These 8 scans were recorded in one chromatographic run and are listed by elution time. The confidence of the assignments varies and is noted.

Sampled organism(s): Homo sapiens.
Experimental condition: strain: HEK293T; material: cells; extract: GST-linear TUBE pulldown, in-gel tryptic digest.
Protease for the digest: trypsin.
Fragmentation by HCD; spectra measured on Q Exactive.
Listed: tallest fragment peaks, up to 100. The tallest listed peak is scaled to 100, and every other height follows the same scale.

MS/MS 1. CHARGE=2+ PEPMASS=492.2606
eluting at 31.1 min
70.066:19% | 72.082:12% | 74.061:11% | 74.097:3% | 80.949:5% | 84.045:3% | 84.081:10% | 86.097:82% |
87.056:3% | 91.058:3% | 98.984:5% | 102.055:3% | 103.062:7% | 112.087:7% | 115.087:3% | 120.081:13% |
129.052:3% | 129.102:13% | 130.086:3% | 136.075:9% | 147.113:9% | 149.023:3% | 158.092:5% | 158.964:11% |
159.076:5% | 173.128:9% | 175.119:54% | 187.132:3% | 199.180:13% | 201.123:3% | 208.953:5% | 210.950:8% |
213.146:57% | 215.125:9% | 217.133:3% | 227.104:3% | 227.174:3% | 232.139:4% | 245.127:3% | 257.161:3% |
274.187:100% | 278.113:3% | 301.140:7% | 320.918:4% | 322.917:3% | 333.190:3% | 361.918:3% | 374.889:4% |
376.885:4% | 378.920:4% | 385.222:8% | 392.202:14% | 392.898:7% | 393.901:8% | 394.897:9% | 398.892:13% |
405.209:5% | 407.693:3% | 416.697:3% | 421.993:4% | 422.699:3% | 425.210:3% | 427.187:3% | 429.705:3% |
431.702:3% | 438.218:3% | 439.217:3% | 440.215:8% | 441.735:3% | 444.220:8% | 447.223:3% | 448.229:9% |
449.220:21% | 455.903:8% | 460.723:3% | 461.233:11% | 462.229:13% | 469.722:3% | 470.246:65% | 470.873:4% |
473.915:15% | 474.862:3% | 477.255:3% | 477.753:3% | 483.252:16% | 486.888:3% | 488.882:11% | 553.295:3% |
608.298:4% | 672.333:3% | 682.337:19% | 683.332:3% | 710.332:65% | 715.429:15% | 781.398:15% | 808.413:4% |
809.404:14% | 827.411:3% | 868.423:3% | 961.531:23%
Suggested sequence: TGTVSLEVR with a sodium ion in place of a proton (+21.982 Da); the site is not settled [0.90]
Fragment matches: 72.08 V immonium, 74.06 a1, 86.10 L/I immonium, 112.09 R-NH3 immonium, 158.09 y1-NH3, 159.08 b2, 175.12 y1, 257.16 y2-NH3, 274.19 y2, 425.21 y3, 441.74 y8++, 483.25 prec-H2O++, 608.30 y5-NH3, 682.34 a7, 710.33 b7, 808.41 y7-NH3, 809.40 b8

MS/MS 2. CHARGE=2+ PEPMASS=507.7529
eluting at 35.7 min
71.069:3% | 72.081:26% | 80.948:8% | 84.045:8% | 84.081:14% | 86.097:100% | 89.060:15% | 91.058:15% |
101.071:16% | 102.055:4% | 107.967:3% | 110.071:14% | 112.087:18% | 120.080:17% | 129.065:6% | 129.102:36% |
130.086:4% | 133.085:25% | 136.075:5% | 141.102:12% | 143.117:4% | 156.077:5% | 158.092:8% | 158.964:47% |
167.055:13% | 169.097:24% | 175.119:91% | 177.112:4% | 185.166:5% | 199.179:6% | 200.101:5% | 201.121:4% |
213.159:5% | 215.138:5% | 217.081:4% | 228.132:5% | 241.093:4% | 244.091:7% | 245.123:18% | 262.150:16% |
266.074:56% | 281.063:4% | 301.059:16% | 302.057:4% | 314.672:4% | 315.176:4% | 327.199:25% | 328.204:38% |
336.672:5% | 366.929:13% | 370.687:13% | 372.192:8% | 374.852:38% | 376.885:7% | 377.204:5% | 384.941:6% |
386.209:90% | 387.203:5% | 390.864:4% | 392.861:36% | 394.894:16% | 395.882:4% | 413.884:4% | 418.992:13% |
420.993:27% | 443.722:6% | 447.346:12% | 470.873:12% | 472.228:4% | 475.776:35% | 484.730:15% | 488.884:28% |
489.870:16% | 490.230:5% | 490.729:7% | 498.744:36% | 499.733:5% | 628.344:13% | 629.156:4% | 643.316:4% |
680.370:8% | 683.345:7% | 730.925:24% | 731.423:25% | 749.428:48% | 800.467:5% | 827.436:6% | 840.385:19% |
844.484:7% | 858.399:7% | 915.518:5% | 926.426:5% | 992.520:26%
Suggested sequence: AGDAGIFVSR plus a sodium ion in place of a proton (+21.982 Da), site not determined [0.90]
Fragment matches: 72.08 V immonium, 86.10 L/I immonium, 101.07 a2, 112.09 R-NH3 immonium, 120.08 F immonium, 129.07 b2, 158.09 y1-NH3, 175.12 y1, 245.12 y2-NH3, 262.15 y2, 266.07 b3, 443.72 y8++, 472.23 y9++, 498.74 prec-H2O++, 731.42 y7-H2O, 749.43 y7, 840.39 b9, 926.43 y9-NH3

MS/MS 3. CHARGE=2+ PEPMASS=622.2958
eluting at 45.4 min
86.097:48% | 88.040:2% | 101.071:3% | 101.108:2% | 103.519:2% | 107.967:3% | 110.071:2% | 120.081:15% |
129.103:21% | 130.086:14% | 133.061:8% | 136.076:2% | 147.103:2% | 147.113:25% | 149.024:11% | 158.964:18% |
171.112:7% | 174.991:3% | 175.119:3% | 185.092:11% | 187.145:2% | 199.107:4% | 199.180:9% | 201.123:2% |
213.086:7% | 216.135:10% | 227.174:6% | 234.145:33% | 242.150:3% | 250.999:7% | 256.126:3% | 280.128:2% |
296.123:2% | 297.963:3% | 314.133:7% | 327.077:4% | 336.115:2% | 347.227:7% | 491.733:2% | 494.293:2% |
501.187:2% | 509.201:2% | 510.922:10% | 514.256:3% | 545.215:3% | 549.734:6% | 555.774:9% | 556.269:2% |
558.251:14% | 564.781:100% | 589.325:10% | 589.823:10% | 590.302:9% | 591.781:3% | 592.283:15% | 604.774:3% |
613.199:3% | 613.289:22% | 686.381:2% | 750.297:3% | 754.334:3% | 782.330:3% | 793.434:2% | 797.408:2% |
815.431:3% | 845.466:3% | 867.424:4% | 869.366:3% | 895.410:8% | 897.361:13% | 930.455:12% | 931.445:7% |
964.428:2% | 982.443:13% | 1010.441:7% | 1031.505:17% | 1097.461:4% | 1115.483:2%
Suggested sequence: DPTDEGIFISK plus a sodium ion in place of a proton (+21.982 Da), site not determined [0.90]
Fragment matches: 86.10 L/I immonium, 88.04 a1, 101.11 K immonium, 120.08 F immonium, 129.10 y1-H2O, 130.09 y1-NH3, 147.11 y1, 171.11 int GI, 185.09 a2, 199.11 int PT, 201.12 int IS, 213.09 b2, 216.14 y2-H2O, 234.15 y2, 296.12 b3-H2O, 314.13 b3, 347.23 y3, 494.29 y4, 555.77 y10-H2O++, 556.27 y10-NH3++, 564.78 y10++, 613.29 prec-H2O++, 750.30 b7, 797.41 y7-H2O, 815.43 y7, 869.37 a8, 897.36 b8, 930.46 y8, 982.44 a9, 1010.44 b9, 1031.51 y9, 1097.46 b10

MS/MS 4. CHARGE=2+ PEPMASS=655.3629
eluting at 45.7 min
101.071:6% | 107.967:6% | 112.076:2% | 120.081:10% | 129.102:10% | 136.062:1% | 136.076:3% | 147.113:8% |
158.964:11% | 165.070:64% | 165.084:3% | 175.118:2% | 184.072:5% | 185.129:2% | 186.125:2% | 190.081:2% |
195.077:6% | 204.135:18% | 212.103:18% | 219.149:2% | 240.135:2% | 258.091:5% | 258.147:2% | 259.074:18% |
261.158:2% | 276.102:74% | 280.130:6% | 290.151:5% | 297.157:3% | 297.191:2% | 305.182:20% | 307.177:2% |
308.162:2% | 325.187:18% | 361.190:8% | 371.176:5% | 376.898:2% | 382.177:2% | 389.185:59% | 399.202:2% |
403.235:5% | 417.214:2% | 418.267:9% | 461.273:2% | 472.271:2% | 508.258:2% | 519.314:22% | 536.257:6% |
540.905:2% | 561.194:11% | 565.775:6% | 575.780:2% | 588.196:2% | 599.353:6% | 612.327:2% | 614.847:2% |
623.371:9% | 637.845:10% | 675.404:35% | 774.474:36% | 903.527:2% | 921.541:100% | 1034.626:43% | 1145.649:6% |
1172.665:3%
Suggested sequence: M(+15.99)QIFVK(+27.99)TLTGK [0.90]
Fragment matches: 101.07 Q immonium, 120.08 F immonium, 129.10 y1-H2O, 147.11 y1, 186.13 y2-H2O, 204.14 y2, 212.10 b2-CH4SO, 240.14 int K(+27.99)T-H2O, 258.09 b2-H2O, 258.15 int K(+27.99)T, 259.07 b2-NH3, 261.16 int IF, 276.10 b2, 305.18 y3, 325.19 b3-CH4SO, 361.19 a3, 371.18 b3-H2O, 389.19 b3, 403.24 int FVK(+27.99), 418.27 y4, 461.27 y8++, 508.26 a4, 519.31 y5, 536.26 b4, 675.40 y6, 774.47 y7, 903.53 y8-H2O, 921.54 y8, 1034.63 y9, 1145.65 y10-NH3

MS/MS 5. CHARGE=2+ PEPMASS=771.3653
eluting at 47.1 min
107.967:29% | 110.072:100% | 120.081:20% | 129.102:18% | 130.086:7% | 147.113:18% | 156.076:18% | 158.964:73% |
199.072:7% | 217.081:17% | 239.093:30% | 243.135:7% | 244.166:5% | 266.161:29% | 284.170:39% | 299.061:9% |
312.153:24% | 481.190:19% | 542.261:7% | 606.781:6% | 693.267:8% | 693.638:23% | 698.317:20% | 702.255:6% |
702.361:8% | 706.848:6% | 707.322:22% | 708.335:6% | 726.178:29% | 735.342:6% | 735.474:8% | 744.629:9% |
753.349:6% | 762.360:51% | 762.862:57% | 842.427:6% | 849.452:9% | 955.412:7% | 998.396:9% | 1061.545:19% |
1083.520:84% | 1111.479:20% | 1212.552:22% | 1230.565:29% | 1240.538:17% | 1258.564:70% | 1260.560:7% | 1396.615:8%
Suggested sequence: ESLEPDAYALFHK with a sodium ion in place of a proton (+21.982 Da); the site is not settled [0.90]
Fragment matches: 110.07 H immonium, 120.08 F immonium, 129.10 y1-H2O, 130.09 y1-NH3, 147.11 y1, 199.07 b2-H2O, 217.08 b2, 266.16 y2-H2O, 284.17 y2, 312.15 b3-H2O, 481.19 b4, 606.78 y10++, 693.27 b6, 698.32 b12++, 706.85 y12++, 762.36 prec-H2O++, 762.86 prec-NH3++, 849.45 y7, 998.40 b9, 1061.55 y9, 1111.48 b10, 1212.55 y10, 1230.57 a11, 1240.54 b11-H2O, 1258.56 b11

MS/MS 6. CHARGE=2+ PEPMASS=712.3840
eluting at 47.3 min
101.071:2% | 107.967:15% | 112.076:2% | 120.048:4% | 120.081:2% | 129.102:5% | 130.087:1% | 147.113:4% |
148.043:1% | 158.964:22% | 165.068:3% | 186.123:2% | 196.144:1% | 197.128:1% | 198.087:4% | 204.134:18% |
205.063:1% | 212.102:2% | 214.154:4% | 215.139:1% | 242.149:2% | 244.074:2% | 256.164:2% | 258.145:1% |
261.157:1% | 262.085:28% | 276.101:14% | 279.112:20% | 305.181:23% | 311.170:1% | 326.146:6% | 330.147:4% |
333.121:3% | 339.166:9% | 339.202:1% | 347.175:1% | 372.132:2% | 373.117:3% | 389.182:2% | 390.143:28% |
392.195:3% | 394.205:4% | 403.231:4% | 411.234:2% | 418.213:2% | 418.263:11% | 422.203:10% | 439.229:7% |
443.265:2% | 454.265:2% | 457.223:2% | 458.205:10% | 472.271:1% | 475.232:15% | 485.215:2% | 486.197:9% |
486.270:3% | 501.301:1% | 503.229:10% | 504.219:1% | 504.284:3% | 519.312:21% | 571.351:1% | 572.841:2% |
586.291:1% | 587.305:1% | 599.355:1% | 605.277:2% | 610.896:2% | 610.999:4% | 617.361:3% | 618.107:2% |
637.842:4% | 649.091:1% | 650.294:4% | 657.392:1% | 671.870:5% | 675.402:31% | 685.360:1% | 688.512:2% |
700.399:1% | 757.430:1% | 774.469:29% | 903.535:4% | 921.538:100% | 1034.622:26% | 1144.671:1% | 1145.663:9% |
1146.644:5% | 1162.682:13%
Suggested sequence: GGM(+15.99)QIFVK(+27.99)TLTGK [0.90]
Fragment matches: 101.07 Q immonium, 120.08 F immonium, 129.10 y1-H2O, 130.09 y1-NH3, 147.11 y1, 186.12 y2-H2O, 197.13 int TL-H2O, 198.09 b3-CH4SO, 204.13 y2, 205.06 int GM(+15.99), 214.15 int QI-CO, 215.14 int TL, 242.15 int QI, 244.07 b3-H2O, 256.16 int VK(+27.99), 258.15 int K(+27.99)T, 261.16 int IF, 262.09 b3, 276.10 int M(+15.99)Q, 305.18 y3, 326.15 b4-CH4SO, 333.12 int GM(+15.99)Q, 372.13 b4-H2O, 373.12 b4-NH3, 389.18 int M(+15.99)QI, 390.14 b4, 403.23 int FVK(+27.99), 418.26 y4, 439.23 b5-CH4SO, 475.23 a5, 485.22 b5-H2O, 486.20 b5-NH3, 501.30 y5-H2O, 503.23 b5, 504.28 int FVK(+27.99)T, 519.31 y5, 572.84 y10-H2O++, 650.29 b6, 657.39 y6-H2O, 675.40 y6, 685.36 b7-CH4SO, 774.47 y7, 903.54 y8-H2O, 921.54 y8, 1034.62 y9, 1144.67 y10-H2O, 1145.66 y10-NH3, 1162.68 y10

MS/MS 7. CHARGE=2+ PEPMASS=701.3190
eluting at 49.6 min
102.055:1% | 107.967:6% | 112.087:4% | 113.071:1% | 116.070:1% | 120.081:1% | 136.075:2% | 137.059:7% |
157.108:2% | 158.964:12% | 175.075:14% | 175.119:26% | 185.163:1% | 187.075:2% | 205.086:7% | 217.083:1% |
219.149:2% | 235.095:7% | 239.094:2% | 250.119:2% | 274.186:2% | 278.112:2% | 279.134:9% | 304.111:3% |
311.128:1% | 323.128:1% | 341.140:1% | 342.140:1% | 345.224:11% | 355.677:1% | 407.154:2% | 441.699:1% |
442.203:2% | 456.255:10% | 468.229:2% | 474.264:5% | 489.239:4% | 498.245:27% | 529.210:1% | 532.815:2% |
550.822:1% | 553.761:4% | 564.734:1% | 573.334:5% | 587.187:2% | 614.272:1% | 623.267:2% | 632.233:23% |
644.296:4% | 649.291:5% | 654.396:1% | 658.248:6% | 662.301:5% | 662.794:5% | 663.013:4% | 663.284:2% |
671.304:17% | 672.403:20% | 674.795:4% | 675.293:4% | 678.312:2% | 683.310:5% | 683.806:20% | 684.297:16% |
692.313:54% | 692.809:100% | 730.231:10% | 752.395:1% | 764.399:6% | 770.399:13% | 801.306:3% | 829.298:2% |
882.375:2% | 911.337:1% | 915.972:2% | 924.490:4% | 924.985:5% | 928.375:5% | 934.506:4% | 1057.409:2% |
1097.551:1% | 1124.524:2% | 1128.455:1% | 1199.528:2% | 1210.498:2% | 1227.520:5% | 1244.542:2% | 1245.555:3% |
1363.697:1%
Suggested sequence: NYELGDVVEAVR with a calcium ion in place of two protons (+37.947 Da) (unlocalised) [0.90]
Fragment matches: 102.06 E immonium, 112.09 R-NH3 immonium, 136.08 Y immonium, 157.11 y1-H2O, 175.12 y1, 250.12 a2, 274.19 y2, 278.11 b2, 345.22 y3, 407.15 b3, 441.70 y8++, 456.26 y4-H2O, 474.26 y4, 489.24 y9-H2O++, 498.25 y9++, 553.76 y10-H2O++, 573.33 y5, 644.30 y11++, 654.40 y6-H2O, 672.40 y6, 692.31 prec-H2O++, 692.81 prec-NH3++, 730.23 b6, 801.31 a7, 829.30 b7, 911.34 b8-NH3, 928.38 b8, 1057.41 b9, 1124.52 y10, 1128.46 b10, 1199.53 a11, 1210.50 b11-NH3, 1227.52 b11

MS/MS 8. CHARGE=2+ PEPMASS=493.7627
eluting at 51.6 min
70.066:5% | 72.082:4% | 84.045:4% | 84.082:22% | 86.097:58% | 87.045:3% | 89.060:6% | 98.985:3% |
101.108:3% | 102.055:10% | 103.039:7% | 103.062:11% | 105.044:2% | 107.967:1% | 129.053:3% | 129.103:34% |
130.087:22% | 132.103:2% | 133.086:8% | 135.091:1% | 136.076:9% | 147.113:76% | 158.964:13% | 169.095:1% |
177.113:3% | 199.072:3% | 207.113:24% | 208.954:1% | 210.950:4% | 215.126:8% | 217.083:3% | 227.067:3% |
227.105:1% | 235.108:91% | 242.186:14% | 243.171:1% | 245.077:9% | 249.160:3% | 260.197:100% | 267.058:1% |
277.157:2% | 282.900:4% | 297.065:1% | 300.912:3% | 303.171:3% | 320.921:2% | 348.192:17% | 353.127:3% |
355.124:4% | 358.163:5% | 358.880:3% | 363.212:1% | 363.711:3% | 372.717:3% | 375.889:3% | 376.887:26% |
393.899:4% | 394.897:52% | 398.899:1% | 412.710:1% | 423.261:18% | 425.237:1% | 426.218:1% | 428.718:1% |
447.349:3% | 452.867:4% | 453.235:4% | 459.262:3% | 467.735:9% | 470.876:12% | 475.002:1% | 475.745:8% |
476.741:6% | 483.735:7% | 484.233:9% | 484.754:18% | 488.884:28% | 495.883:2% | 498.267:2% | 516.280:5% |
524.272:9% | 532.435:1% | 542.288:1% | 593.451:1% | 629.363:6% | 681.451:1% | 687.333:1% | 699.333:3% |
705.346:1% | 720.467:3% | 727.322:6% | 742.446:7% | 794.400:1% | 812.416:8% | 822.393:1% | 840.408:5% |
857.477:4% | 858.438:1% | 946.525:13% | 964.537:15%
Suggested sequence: unknown